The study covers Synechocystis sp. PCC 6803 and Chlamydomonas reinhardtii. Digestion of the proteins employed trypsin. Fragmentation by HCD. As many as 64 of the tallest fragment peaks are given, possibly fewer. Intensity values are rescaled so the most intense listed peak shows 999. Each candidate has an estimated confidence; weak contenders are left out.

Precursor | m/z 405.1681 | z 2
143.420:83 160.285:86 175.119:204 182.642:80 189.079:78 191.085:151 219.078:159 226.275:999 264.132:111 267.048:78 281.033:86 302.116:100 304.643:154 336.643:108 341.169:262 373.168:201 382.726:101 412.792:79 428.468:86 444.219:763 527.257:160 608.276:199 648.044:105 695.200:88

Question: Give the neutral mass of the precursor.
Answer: 808.322 Da [(m/z − 1.00728) × 2].

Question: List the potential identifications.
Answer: M(ox)AM(ox)PGDR (0.95)

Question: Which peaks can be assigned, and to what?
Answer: 444.219 -> y4, 175.119 -> y1, 373.168 -> p-CH4SO++, 527.257 -> y5-CH4SO, 219.078 -> b2, 191.085 -> a2, 302.116 -> b3-CH4SO

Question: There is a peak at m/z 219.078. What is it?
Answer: Identity of m/z 219.078: b2 - the first 2 residues (MA), charge 1+.

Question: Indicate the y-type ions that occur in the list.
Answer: y1 and y4.